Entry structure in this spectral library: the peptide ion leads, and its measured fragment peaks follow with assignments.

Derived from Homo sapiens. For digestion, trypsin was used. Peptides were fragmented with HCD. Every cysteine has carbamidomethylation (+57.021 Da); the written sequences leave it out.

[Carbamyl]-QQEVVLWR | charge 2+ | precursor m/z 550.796
141.102 6
144.077 13 a1+
147.113 15
172.071 43 b1+
173.128 12
175.119 47 y1+
183.113 10
191.117 5
199.181 15
200.139 52
201.123 17
227.175 5
228.134 15
240.097 13 internal-QE-H2O
241.082 5
254.149 7
258.109 11 internal-QE
260.196 6
266.077 10
272.160 7
276.165 11
283.103 27 b2-NH3+
300.129 6 b2+
314.081 26
341.109 28
344.170 10 y2-NH3+
357.177 7 internal-QEV
357.250 33
361.197 32 y2+
367.124 15
369.140 7
395.120 23
399.170 25
407.209 25
412.144 24 b3-NH3+
427.164 5
428.287 6
429.173 11 b3+
448.234 15
456.256 14 y7-H2O++
474.282 56 y3+
485.283 18
511.214 21 b4-NH3+
520.289 23
559.350 23
563.260 64
573.350 100 y4+
593.287 20
632.352 21
642.383 21
650.308 87
672.418 83 y5+
676.344 23
678.365 5
745.443 24
763.391 15
789.425 5
801.462 62 y6+
856.484 13
874.495 60
879.482 5
912.497 6 y7-NH3+
929.521 82 y7+
997.573 15
Estimated confidence: firm, 99%

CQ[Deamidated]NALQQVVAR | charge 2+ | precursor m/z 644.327
141.102 5
143.118 6
147.113 19
155.081 6
161.038 7
169.097 14
173.128 7
175.119 26 y1+
179.048 23
181.061 6
212.102 17
226.118 14
240.097 16
240.134 20
243.133 6
246.155 17 y2+
272.069 12 b2-H2O+
290.081 29 b2+
297.120 7
319.106 12
345.223 15 y3+
358.160 6
386.111 7 b3-H2O+
401.285 6
404.122 19 b3+
444.292 12 y4+
458.132 6 b4-NH3+
471.776 13
472.283 5
475.161 23 b4+
544.625 11
561.864 7
561.957 17
572.352 32 y5+
638.850 32
688.884 6
689.372 6
700.409 100 y6+
723.359 6
731.896 25
732.403 26
761.410 7
767.917 18
813.496 81 y7+
815.945 29
816.443 36
830.413 5
844.454 30
878.543 19
880.482 7
884.536 41 y8+
884.970 6
885.504 15
886.530 5
935.432 25
942.542 30
981.545 12 y9-NH3+
998.571 69 y9+
1002.491 7
1019.506 6
1130.576 5
1137.603 17
1246.584 7
1266.647 5
Estimated confidence: firm, 99%

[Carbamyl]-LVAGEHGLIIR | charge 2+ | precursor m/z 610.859
143.118 7 internal-VA-CO
157.097 45 b1+
171.113 6 internal-VA
172.071 7
175.119 24 y1+
185.164 12
212.103 14
217.133 11
228.134 10 internal-VAG
242.112 7
256.165 37 b2+
285.156 11
288.202 7 y2+
327.203 14 b3+
354.729 17 y6++
355.069 14
382.208 6
387.198 6
401.286 9 y3+
447.761 19 y8++
451.229 9
483.280 65 y9++
514.372 6 y4+
532.813 43 y10++
534.260 11
538.341 7
538.782 11
541.304 6
559.631 10
564.314 13
571.392 39 y5+
589.356 48
597.301 6
602.349 26 parent-NH3++
647.353 11
650.319 6 b6+
654.364 29
666.324 9
675.403 7
679.344 12
684.331 13
708.451 41 y6+
709.875 8
775.412 11
793.383 31
803.405 9
803.942 6
804.419 7
832.427 42
837.496 11 y7+
838.488 11
846.470 100
849.462 8
888.488 6
892.453 11
894.515 72 y8+
902.476 6
939.514 12
965.550 92 y9+
979.502 16
1010.555 13
1064.636 12
1065.622 7
1210.678 6
Estimated confidence: firm, 99%

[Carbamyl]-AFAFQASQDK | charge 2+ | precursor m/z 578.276
147.113 11 y1+
157.133 11
172.071 7
173.056 8
175.118 13
177.101 14
177.868 8
183.582 7
185.128 8
186.123 9
191.118 18
212.066 45
214.119 10
218.150 13
219.113 17
219.784 11
227.175 8
229.093 19
232.140 10
245.295 7
262.117 100 b2+
262.140 10 y2+
266.631 7
267.364 15
270.079 8
276.132 13
288.202 82
297.156 9
300.154 9
327.198 9
332.243 10
333.155 52 b3+
340.125 66
355.069 34
365.233 8
372.195 10
379.262 7
403.227 12
408.187 34
418.213 8
423.948 9
441.034 8
453.209 19
474.268 15
477.231 30 y4+
548.266 35 y5+
559.590 37
559.684 27
583.353 11
587.351 72
615.309 11
647.830 9
659.304 11 y6-NH3+
676.320 46 y6+
677.336 15
678.324 11
693.323 12
700.436 81
716.359 11
772.649 9
813.518 16
823.402 61 y7+
852.448 11
894.437 40 y8+
Estimated confidence: firm, 99%

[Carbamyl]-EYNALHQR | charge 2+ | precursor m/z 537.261
145.061 20 a1+
147.112 6
149.044 6
167.055 19
173.056 45 b1+
173.092 6
175.119 25 y1+
193.096 5
198.087 5
219.801 5
219.821 5
226.154 5
239.094 6
244.165 12
247.107 6
267.397 7
275.172 6
278.113 9
281.049 5
299.061 100
301.058 21
303.176 27 y2+
324.129 8
344.974 6
349.151 8 internal-YNA
359.026 6
369.704 9 y6++
369.785 5
415.036 25
417.035 6
440.237 52 y3+
443.234 7
447.819 5
450.160 6 b3+
451.234 25 y7++
453.173 11
456.716 5
498.242 10
506.750 24
507.247 25
509.279 6
515.756 10
521.198 7 b4+
528.751 7 parent-NH3++
529.249 17
529.760 8
553.319 32 y4+
559.815 38
564.281 6
582.835 9
583.336 23
587.700 6
624.360 52 y5+
625.353 10
630.344 6
637.331 37
648.285 6
657.312 7
699.320 7
738.403 47 y6+
749.363 7
761.336 7
830.390 6
901.464 42 y7+
Estimated confidence: firm, 99%